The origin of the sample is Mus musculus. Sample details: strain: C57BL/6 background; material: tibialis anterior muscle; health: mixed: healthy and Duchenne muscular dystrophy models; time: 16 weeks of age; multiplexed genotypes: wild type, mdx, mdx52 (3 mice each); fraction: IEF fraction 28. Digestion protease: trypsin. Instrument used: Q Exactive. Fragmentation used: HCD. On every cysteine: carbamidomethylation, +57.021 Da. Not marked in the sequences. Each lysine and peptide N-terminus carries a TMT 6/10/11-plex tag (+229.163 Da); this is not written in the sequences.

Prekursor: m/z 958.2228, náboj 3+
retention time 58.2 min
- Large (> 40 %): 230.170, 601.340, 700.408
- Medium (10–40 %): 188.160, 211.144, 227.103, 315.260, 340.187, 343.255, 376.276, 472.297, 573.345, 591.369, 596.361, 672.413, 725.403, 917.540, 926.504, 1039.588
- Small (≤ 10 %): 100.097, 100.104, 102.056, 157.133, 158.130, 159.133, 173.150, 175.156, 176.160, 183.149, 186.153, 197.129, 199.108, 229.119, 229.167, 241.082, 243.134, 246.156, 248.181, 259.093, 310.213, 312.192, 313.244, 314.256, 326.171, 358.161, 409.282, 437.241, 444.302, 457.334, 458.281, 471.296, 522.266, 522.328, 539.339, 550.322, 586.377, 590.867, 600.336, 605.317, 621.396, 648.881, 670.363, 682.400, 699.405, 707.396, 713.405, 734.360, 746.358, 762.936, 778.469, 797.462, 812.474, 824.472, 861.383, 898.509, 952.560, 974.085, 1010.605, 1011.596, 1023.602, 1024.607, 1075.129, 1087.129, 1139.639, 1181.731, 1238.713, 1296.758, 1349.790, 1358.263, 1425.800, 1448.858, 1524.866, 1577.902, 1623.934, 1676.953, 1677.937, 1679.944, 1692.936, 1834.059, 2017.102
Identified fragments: 376.276 is y1 +K, 539.339 is y2 +Y, 596.361 is y3 +G, 725.403 is y4 +E, 824.472 is y5 +V, 1181.731 is y6 +K, 591.369 is y6++, 1296.758 is y7 +D, 648.881 is y7++, 1425.800 is y8 +E, 713.405 is y8++, 1524.866 is y9 +V, 762.936 is y9++, 1623.934 is y10 +V, 812.474 is y10++, 1834.059 is y12 +PL, 917.540 is y12++, 974.085 is y13++ +L, 1087.129 is y15++ +PE, 343.255 is b1 +I, 472.297 is b2 +E, 601.340 is b3 +E, 700.408 is b4 +V, 797.462 is b5 +P, 926.504 is b6 +E, 1039.588 is b7 +L, 707.396 is y4-H2O, 682.400 is b4-H2O, 315.260 is a1, 444.302 is a2, 573.345 is a3, 672.413 is a4, 898.509 is a6, 1011.596 is a7, 183.149 is LP-CO internal, 197.129 is VP internal, 199.108 is PE-CO internal, 211.144 is LP internal, 227.103 is PE internal, 229.119 is EV internal, 241.082 is EE-H2O internal, 243.134 is EL internal, 259.093 is EE internal, 310.213 is PLV internal, 326.171 is EVP internal, 340.187 is PEL internal, 358.161 is EEV internal, 409.282 is PLVV internal, 437.241 is PELP internal, 457.334 is KV internal, 550.322 is PELPL internal, 586.377 is KVE internal, 102.056 is immonium E, 230.170 is cleaved tag
Potential peptides:
#1 IEEVPELPLVVEDKVEGYK - 0.99
PTMs: only the fixed ones
Error: +0.4 ppm
Bond coverage: 17 of 18
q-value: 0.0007
From protein: Large ribosomal subunit protein uL4 (Rpl4, Q9D8E6)
Protein positions: 144-162
Protein's organism: Mus musculus